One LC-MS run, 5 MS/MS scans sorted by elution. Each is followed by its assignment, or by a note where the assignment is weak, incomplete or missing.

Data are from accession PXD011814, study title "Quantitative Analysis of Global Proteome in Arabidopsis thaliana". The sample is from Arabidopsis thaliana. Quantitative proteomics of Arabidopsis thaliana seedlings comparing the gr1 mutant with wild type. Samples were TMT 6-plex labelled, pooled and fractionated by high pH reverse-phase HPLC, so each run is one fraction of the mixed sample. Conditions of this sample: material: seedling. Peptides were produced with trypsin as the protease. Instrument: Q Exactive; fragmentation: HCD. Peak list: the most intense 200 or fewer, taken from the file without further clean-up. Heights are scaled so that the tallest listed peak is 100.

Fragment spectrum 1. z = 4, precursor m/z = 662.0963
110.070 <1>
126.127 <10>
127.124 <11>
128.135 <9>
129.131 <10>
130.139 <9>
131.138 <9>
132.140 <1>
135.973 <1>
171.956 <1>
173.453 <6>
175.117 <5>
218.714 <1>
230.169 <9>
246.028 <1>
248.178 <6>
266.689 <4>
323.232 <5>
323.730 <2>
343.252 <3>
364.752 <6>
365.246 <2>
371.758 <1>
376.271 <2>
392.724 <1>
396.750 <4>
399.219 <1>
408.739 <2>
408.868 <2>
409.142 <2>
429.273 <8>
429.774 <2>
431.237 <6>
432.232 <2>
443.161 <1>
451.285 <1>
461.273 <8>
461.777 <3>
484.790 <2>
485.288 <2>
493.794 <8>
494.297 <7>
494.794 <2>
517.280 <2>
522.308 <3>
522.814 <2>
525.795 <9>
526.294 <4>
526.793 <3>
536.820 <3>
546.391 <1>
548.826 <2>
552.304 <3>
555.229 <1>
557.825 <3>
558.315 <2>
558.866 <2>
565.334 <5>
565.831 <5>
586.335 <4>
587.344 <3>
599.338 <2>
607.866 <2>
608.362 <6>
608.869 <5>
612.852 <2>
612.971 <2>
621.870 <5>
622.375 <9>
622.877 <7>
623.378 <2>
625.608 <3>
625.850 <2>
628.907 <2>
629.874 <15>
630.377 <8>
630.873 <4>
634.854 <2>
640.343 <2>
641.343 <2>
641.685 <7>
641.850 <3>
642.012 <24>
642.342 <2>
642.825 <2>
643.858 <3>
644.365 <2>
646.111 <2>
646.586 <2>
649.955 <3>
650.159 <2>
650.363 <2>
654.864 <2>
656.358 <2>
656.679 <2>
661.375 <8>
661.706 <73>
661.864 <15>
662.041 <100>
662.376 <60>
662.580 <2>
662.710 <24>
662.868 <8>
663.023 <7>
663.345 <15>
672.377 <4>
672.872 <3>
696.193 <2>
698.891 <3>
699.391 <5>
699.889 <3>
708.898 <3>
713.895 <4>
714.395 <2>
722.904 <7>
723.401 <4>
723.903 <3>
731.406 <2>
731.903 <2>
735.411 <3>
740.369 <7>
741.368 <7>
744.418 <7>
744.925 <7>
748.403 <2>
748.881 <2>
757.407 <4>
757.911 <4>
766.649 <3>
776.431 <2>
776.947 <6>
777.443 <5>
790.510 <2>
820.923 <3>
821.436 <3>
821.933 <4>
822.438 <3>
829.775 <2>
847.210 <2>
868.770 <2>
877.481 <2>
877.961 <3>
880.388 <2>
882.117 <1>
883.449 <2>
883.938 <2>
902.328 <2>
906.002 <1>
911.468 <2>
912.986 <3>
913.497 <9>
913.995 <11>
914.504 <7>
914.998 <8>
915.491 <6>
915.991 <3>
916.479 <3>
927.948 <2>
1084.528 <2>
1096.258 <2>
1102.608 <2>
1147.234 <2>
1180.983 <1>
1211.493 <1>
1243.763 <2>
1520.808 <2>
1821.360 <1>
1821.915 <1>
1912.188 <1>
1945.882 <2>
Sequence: no reliable match

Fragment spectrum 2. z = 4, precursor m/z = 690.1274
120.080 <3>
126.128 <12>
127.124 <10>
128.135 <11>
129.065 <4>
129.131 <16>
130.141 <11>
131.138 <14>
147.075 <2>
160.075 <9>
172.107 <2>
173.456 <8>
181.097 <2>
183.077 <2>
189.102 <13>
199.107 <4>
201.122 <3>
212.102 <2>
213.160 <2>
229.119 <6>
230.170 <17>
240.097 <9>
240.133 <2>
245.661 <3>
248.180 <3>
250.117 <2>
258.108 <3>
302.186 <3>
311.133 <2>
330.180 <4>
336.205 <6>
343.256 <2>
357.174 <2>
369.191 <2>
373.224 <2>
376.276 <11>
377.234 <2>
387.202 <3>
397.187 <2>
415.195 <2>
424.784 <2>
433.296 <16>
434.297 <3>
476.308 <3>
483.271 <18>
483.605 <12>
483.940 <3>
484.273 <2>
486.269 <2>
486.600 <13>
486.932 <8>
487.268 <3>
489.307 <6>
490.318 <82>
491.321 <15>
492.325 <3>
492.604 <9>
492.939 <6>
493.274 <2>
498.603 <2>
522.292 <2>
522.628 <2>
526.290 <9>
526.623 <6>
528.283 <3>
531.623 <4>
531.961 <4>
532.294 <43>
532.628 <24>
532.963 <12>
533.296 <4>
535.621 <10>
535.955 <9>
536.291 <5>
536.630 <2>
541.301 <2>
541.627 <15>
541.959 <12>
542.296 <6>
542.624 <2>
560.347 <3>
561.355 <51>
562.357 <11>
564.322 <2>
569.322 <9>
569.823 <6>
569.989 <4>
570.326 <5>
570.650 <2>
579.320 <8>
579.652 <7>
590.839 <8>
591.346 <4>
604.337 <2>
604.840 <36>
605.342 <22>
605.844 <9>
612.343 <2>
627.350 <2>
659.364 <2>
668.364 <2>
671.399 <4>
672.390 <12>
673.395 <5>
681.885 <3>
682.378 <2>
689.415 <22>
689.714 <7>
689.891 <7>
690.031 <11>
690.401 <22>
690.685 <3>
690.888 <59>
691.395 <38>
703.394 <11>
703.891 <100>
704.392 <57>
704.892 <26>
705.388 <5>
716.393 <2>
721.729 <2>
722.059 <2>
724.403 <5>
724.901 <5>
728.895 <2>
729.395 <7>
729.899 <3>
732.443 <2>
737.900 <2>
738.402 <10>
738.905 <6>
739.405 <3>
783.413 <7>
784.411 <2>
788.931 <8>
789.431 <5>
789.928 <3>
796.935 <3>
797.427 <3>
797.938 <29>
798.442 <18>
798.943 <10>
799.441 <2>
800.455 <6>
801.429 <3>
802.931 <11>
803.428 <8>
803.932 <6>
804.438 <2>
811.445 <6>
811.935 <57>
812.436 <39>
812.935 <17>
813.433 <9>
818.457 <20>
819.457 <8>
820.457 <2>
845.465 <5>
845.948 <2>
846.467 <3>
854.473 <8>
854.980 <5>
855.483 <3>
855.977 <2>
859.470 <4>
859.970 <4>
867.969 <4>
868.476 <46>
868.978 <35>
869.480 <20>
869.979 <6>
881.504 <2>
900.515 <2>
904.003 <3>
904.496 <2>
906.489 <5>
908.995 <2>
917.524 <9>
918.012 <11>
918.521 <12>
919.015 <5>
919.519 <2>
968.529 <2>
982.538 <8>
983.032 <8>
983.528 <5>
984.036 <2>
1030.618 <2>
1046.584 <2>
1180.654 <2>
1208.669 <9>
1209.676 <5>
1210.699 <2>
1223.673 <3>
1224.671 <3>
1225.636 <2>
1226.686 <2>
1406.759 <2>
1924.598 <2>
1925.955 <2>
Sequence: [TMT6plex]-LRLLYEC[Carbamidomethyl]APM[Oxidation]SFIVEQAGGK[TMT6plex] with an M+1 precursor [0.90]
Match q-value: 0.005
Explained peaks:
Imm-F: 120.080
reporter: 126.128
reporter: 127.124
reporter: 128.135
reporter: 129.131
reporter: 130.141
reporter: 131.138
cleaved tag: 230.170
y3++: 245.661
b1: 343.256
int VEQ: 357.174
y1: 376.276
y2: 433.296
y2 M+1: 434.297
y3: 490.318
y3 M+1: 491.321
y3 M+2: 492.325
y4: 561.355
y4 M+1: 562.357
y5-NH3: 672.390
y5-NH3 M+1: 673.395
y6-NH3: 801.429
y6: 818.457
y6 M+1: 819.457
y6 M+2: 820.457
y7: 917.524
y7 M+1: 918.521
y7 M+2: 919.519
y8: 1030.618

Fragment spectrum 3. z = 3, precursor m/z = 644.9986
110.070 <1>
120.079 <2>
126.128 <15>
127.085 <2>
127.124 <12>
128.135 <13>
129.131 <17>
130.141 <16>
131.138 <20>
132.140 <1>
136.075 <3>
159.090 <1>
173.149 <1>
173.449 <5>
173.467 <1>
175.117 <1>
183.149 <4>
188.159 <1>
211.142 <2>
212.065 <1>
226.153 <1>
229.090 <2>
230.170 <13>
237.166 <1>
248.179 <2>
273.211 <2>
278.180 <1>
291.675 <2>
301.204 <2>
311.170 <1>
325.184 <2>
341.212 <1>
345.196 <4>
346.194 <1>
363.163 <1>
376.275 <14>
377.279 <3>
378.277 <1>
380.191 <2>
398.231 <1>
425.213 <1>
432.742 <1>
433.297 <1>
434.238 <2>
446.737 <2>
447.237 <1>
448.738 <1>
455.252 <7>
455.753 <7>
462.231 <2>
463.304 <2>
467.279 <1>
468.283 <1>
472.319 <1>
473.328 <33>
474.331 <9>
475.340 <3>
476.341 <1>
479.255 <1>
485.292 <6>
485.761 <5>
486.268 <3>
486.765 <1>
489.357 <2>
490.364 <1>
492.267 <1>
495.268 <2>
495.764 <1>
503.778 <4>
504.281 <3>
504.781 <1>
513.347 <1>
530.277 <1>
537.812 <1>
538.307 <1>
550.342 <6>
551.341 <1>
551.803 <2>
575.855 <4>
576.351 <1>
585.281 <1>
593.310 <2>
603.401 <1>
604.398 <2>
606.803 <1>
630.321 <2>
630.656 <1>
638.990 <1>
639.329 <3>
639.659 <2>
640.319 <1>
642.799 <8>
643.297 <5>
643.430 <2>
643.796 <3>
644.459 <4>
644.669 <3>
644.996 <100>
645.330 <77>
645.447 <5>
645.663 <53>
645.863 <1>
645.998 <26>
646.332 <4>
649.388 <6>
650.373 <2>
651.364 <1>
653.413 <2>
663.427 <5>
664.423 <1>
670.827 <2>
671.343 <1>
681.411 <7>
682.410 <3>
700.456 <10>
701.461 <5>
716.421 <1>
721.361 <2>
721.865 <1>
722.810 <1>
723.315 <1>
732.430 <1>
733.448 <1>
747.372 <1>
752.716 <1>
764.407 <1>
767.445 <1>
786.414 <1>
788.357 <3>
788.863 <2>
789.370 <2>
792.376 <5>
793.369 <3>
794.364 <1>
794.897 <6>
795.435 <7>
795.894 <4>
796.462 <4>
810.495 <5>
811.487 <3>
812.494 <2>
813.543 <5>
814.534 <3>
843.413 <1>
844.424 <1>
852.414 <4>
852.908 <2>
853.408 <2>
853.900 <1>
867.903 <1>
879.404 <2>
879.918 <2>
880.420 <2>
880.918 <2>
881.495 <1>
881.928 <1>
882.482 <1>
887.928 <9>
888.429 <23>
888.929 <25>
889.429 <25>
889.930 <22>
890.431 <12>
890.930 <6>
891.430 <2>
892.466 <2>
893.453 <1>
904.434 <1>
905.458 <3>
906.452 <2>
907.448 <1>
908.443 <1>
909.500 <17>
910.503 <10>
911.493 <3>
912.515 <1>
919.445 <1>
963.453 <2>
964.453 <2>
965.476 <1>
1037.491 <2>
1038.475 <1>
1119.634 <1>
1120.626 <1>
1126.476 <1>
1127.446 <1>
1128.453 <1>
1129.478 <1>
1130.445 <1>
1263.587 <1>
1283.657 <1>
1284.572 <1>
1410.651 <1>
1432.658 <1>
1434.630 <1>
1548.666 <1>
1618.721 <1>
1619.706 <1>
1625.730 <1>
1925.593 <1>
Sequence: [TMT6plex]-DFTGPSELADC[Carbamidomethyl]LK[TMT6plex] and a sodium ion in place of a proton (+21.982 Da), position not fixed by the fragments [0.90]
Explained peaks:
Imm-F: 120.079
reporter: 126.128
reporter: 127.124
reporter: 128.135
reporter: 129.131
reporter: 130.141
reporter: 131.138
reporter M+1: 132.140
cleaved tag: 230.170
b1: 345.196
y1: 376.275
y1 M+1: 377.279
y6++: 485.761
y2: 489.357
y2 M+1: 490.364
b2: 492.267
y8-NH3++: 585.281
b3: 593.310
precursor-H2O+++: 638.990
precursor-NH3+++: 639.329
precursor-NH3+++ M+1: 639.659
precursor+++: 644.996
precursor+++ M+1: 645.330
precursor+++ M+2: 645.663
precursor+++ M+3: 645.998
y3: 649.388
y10++: 670.827
y11++: 721.361
y11++ M+1: 721.865
b5: 747.372
y12++: 794.897
b7: 963.453
b7 M+1: 964.453
y9: 1283.657
b10: 1284.572

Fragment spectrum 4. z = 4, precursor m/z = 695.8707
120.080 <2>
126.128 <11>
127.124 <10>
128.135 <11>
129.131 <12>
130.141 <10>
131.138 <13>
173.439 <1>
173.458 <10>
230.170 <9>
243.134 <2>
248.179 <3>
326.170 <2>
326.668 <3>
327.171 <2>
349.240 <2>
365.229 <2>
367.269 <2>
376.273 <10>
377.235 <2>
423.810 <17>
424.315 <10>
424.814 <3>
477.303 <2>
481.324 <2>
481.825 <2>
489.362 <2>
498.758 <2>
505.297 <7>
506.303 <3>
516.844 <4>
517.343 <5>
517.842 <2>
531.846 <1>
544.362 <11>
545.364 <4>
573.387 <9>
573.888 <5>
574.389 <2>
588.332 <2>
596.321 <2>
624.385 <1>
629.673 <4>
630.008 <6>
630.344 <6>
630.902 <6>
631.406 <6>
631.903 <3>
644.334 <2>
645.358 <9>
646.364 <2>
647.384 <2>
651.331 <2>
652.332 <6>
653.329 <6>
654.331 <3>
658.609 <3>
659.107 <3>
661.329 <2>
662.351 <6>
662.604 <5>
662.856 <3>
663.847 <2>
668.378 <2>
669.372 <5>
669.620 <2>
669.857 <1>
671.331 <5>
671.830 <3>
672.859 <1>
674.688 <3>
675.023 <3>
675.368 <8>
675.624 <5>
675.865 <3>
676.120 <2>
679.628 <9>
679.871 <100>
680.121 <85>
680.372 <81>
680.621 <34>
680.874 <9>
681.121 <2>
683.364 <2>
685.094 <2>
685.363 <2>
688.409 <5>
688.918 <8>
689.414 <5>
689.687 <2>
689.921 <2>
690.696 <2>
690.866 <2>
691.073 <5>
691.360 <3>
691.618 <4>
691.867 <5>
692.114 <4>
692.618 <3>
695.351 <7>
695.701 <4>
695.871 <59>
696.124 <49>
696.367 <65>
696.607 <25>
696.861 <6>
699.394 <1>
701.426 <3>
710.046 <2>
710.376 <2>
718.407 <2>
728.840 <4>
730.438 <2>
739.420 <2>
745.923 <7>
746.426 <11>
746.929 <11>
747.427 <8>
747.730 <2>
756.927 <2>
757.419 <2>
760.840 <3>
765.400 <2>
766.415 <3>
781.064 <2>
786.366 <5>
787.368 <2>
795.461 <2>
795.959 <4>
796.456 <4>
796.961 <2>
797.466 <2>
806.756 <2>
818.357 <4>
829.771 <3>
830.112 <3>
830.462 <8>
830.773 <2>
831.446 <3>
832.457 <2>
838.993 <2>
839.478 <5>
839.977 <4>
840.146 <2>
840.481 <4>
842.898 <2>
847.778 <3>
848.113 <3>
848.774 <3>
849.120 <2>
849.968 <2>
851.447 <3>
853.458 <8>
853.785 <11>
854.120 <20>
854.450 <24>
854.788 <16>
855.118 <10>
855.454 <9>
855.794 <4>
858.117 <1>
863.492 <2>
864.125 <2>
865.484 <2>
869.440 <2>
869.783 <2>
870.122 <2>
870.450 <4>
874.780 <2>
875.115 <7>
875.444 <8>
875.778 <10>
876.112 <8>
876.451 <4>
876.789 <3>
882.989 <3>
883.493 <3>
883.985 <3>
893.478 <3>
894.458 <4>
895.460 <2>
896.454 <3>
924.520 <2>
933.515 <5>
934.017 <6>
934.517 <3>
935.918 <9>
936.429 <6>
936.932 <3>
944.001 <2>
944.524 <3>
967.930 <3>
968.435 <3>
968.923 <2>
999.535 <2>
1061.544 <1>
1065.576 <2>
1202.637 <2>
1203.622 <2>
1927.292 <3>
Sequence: [TMT6plex]-FQM[Oxidation]LETSSVDDDLADLK[TMT6plex]K[TMT6plex] and a sodium ion in place of a proton (+21.982 Da), position not fixed by the fragments [0.90]
Explained peaks:
Imm-F: 120.080
reporter: 126.128
reporter: 127.124
reporter: 128.135
reporter: 129.131
reporter: 130.141
reporter: 131.138
cleaved tag: 230.170
a1: 349.240
y2++: 367.269
y1: 376.273
b1: 377.235
y3++: 423.810
y3++ M+1: 424.315
y3++ M+2: 424.814
a2: 477.303
y4++: 481.324
y4++ M+1: 481.825
b2: 505.297
b2 M+1: 506.303
y5++: 516.844
y5++ M+1: 517.343
y5++ M+2: 517.842
y6++: 573.387
y6++ M+1: 573.888
y6++ M+2: 574.389
b3-CH4SO: 588.332
y13+++: 629.673
y13+++ M+1: 630.008
y13+++ M+2: 630.344
y7++: 630.902
y7++ M+1: 631.406
y7++ M+2: 631.903
b3: 652.332
precursor-CH4SO++++: 679.871
precursor-CH4SO++++ M+1: 680.121
precursor-CH4SO++++ M+2: 680.372
precursor-CH4SO++++ M+3: 680.621
y8++: 688.409
precursor-H2O++++: 691.360
precursor-NH3++++: 691.618
precursor-NH3++++ M+1: 691.867
precursor-NH3++++ M+2: 692.114
precursor++++: 695.871
precursor++++ M+1: 696.124
y9++: 756.927
b5-CH4SO: 830.462
y11++: 849.968
y12++: 893.478
b5: 894.458
b5 M+1: 895.460
y13++: 944.001
y14-H2O++: 999.535
y17++: 1202.637

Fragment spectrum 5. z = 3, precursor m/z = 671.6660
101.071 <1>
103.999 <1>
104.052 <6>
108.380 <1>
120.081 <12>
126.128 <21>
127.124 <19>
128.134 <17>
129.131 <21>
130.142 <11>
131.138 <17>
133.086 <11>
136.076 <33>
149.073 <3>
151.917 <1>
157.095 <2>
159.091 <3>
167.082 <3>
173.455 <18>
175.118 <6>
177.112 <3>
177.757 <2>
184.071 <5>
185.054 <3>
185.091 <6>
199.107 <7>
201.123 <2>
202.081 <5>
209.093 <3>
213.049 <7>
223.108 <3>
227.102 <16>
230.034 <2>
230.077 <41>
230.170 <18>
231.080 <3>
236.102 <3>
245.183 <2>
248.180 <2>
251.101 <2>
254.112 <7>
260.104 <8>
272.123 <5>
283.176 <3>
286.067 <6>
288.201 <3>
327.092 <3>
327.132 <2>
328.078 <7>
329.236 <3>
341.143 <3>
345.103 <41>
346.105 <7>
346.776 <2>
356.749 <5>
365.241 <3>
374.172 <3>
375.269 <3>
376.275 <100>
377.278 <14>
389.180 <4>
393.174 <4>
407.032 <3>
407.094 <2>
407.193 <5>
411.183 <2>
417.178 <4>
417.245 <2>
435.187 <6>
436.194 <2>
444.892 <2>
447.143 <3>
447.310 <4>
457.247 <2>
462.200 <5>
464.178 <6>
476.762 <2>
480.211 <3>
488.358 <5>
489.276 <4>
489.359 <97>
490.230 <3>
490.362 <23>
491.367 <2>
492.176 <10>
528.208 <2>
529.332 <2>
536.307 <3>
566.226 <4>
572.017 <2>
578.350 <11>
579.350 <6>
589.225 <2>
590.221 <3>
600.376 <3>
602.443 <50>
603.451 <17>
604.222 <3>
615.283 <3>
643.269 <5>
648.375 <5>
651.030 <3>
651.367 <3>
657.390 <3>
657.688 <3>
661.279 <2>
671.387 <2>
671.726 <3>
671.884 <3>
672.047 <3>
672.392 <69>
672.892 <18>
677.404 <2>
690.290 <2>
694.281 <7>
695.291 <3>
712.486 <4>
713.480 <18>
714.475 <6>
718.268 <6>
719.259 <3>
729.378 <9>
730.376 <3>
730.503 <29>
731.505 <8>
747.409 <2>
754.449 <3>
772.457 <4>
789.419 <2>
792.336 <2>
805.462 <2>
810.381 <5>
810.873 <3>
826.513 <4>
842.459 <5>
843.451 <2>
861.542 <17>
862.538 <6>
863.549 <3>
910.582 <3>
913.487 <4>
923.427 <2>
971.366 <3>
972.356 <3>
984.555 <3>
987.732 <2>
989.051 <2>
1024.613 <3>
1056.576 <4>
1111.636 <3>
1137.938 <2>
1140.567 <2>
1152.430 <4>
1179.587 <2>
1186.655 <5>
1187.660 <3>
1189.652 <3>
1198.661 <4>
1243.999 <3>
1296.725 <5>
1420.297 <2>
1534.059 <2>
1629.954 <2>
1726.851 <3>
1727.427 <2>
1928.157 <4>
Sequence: NDDFPEPSSYMQLLK[TMT6plex] [0.99]
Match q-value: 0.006
Explained peaks:
Imm-Q: 101.071
Imm-M: 104.052
Imm-F: 120.081
reporter: 126.128
reporter: 127.124
reporter: 128.134
reporter: 129.131
reporter: 130.142
reporter: 131.138
Imm-Y: 136.076
int PS-CO: 157.095
int PS-H2O: 167.082
int PS: 185.091
int PE-CO: 199.107
a2: 202.081
int PE-H2O: 209.093
b2-NH3: 213.049
int SY-CO: 223.108
int PE: 227.102
b2: 230.077
cleaved tag: 230.170
b2 M+1: 231.080
y2++: 245.183
int SY: 251.101
int PSS-H2O: 254.112
int MQ: 260.104
int PSS: 272.123
b3-H2O: 327.092
b3-NH3: 328.078
b3: 345.103
b3 M+1: 346.105
int FPE: 374.172
y1: 376.275
y1 M+1: 377.278
int PSSY: 435.187
int PSSY M+1: 436.194
a4: 464.178
y2: 489.359
y2 M+1: 490.362
y2 M+2: 491.367
b4: 492.176
int PSSYM: 566.226
b5: 589.225
y3: 602.443
y3 M+1: 603.451
int PEPSSY: 661.279
int PSSYMQ: 694.281
y4-H2O: 712.486
y4-NH3: 713.480
b6: 718.268
y4: 730.503
y4 M+1: 731.505
y5: 861.542
y5 M+1: 862.538
y5 M+2: 863.549
b9-H2O: 971.366
b9-NH3: 972.356
y6: 1024.613
y7: 1111.636
y8: 1198.661